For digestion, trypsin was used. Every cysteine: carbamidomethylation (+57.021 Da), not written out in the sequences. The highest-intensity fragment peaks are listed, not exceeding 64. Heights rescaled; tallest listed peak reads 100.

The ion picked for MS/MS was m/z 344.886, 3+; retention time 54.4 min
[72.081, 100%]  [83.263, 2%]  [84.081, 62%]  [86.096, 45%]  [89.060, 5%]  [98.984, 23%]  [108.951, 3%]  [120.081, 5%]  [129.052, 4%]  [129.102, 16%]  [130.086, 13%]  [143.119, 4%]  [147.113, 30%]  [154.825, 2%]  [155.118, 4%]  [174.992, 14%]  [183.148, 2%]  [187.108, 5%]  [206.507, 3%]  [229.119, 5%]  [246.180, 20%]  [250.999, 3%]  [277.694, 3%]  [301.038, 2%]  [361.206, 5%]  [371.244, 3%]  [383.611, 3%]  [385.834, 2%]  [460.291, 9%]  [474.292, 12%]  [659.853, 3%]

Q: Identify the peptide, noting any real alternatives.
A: KLFAVLDVK
Probability: 0.99
Other candidates: none close

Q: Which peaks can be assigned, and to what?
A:
ion	m/z
imm(V)	72.081
imm(K-NH3)	84.081
imm(L/I)	86.096
imm(F)	120.081
y1-H2O	129.102
y1-NH3	130.086
y1	147.113
internal LD	229.119
y2	246.180
y3	361.206
b3-H2O	371.244
b4	460.291
y4	474.292